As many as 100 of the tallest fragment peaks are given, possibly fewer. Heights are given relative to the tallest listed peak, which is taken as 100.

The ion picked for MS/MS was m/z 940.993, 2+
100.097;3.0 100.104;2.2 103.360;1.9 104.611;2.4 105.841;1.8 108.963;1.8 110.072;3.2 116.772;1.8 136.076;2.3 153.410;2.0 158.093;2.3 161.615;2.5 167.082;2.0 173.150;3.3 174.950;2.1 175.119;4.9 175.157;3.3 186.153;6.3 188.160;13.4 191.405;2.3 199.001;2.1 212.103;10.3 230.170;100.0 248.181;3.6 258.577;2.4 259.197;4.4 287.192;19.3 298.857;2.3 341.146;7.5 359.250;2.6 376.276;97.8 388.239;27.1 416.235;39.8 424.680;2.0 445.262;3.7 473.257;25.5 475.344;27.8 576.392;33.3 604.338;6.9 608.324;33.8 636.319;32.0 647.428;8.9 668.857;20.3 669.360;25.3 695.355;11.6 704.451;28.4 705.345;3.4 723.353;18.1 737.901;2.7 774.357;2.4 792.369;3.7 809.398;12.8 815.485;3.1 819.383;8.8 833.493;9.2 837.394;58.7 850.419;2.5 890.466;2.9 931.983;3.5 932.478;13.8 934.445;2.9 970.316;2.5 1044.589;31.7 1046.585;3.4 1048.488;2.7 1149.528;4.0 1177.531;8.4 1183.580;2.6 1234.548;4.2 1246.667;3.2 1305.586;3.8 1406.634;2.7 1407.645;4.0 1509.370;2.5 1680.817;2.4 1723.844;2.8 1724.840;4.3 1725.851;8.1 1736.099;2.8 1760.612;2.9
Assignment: (tmt)-GEGYSNPNEGATVK(tmt) (99%)
Modified residues: a TMT 6/10/11-plex tag on the N-terminus and a TMT 6/10/11-plex tag on K14; Theoretical neutral mass: 1879.9682 Da; Bonds covered: 13 of 13; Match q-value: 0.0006; Source protein: Peptidyl-prolyl cis-trans isomerase FKBP5 (Fkbp5, Q64378); Location: 156-169; Measured neutral mass: 1879.971 Da
Peak identities:
376.276 → y1+
475.344 → y2+
576.392 → y3+
647.428 → y4+
704.451 → y5+
833.493 → y6+
1044.589 → y8+
287.192 → b1+
416.235 → b2+
473.257 → b3+
636.319 → b4+
723.353 → b5+
837.394 → b6+
934.445 → b7+
1048.488 → b8+
1177.531 → b9+
1234.548 → b10+
1305.586 → b11+
1406.634 → b12+
359.250 → y1-NH3+
815.485 → y6-H2O+
705.345 → b5-H2O+
819.383 → b6-H2O+
259.197 → a1+
388.239 → a2+
445.262 → a3+
608.324 → a4+
695.355 → a5+
809.398 → a6+
931.983 → prec-H2O++
932.478 → prec-NH3++
212.103 → NP internal
341.146 → PNE internal
136.076 → imm Y
230.170 → cleaved tag
1407.645 → b12+ isotope

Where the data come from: Sample origin: Mus musculus. Sample details: strain: C57BL/6 background; material: tibialis anterior muscle; health: mixed: healthy and Duchenne muscular dystrophy models; time: 16 weeks of age; multiplexed genotypes: wild type, mdx, mdx52 (3 mice each); fraction: IEF fraction 48. The digesting enzyme was trypsin. Which instrument and fragmentation? Q Exactive and HCD.